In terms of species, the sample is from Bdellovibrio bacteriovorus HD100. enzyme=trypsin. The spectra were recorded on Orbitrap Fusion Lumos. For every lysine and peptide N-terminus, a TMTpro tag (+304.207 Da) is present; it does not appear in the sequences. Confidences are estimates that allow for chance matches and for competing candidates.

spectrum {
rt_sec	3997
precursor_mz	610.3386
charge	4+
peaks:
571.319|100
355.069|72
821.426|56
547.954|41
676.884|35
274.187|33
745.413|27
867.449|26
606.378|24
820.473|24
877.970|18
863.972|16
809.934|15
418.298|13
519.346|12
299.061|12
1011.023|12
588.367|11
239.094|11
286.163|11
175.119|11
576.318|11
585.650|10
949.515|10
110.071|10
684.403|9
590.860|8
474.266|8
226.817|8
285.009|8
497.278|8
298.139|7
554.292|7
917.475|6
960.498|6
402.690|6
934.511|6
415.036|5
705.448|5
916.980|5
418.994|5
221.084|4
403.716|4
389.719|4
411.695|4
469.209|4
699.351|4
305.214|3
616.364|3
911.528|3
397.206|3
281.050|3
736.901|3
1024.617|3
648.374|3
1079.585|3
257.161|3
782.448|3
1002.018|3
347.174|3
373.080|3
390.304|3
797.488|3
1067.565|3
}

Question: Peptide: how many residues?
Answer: 19 residues.

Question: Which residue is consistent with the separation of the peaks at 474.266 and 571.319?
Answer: Gap: 97.053 | Match: proline (P) | Residue mass: 97.053

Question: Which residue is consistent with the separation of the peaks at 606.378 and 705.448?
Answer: Taking the difference yields 99.070, in agreement with valine (V), residue mass 99.068.

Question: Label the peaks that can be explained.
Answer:
m/z 175.119: y_1 +R
m/z 274.187: y_2 +V
m/z 474.266: y_4 +AE
m/z 571.319: y_5 +P
m/z 286.163: y_5^2
m/z 684.403: y_6 +I
m/z 797.488: y_7 +I
m/z 911.528: y_8 +N
m/z 1024.617: y_9 +L
m/z 590.860: y_10^2 +R
m/z 648.374: y_11^2 +D
m/z 676.884: y_12^2 +G
m/z 745.413: y_13^2 +H
m/z 497.278: y_13^3
m/z 809.934: y_14^2 +E
m/z 867.449: y_15^2 +D
m/z 916.980: y_16^2 +V
m/z 960.498: y_17^2 +S
m/z 1011.023: y_18^2 +T
m/z 418.298: b_1 +L
m/z 519.346: b_2 +T
m/z 606.378: b_3 +S
m/z 705.448: b_4 +V
m/z 820.473: b_5 +D
m/z 949.515: b_6 +E
m/z 821.426: b_12^2
m/z 547.954: b_12^3
m/z 877.970: b_13^2 +I
m/z 585.650: b_13^3
m/z 934.511: b_14^2 +I
m/z 257.161: y_2-NH3
m/z 554.292: y_5-NH3
m/z 736.901: y_13-NH3^2
m/z 1002.018: y_18-H2O^2
m/z 588.367: b_3-H2O
m/z 699.351: b_10-NH3^2
m/z 390.304: a_1
m/z 298.139: internal PAE
m/z 397.206: internal PAEV
m/z 110.071: immonium H
m/z 305.214: cleaved tag
m/z 917.475: y_16^2+i

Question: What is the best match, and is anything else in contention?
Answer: LTSVDEHGDRLNIIPAEVR, 99%

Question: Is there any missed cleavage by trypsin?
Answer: 1, located after R10.

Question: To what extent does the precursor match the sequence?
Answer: +0.1 ppm, based on a calculated m/z of 610.3385.

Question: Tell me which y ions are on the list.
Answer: y1, y2, y4, y5, y6, y7, y8, y9, y10, y11, y12, y13, y14, y15, y16, y17 and y18.